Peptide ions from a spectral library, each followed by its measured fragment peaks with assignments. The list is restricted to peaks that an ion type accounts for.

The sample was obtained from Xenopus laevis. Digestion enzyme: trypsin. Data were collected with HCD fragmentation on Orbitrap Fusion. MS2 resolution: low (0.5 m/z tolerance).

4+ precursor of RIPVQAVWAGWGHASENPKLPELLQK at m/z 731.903
129.18 39 a1 or y1-H2O
159.11 94 Imm-W
258.17 23 y2-NH3
297.78 47 b5^2+
333.29 36 b6^2+
382.83 22 b7^2+
466.35 25 b4
475.83 32 b8^2+
501.47 19 y4
594.41 23 b5
665.38 52 b6
666.35 27 b6 M+1
727.37 100 y6
728.33 44 y6 M+1
764.47 85 b7
809.24 23 b15^2+
840.54 29 y7
846.67 24 b23^3+
873.68 23 b16^2+
930.67 55 b17^2+
952.66 67 y17^2+
Estimated probability: 99%

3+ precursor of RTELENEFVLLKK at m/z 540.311
129.05 100 a1 or y1-H2O
146.97 29 y1
275.13 38 y2
387.12 39 b3
388.28 40 y3
472.24 13 a4
500.20 62 b4
501.29 70 y4
502.31 29 y4 M+1
600.33 44 y5
629.20 64 b5
630.17 26 b5 M+1
743.25 54 b6
744.29 25 b6 M+1
747.43 31 y6
872.28 46 b7
873.26 23 b7 M+1
1019.37 17 b8
Estimated probability: 99%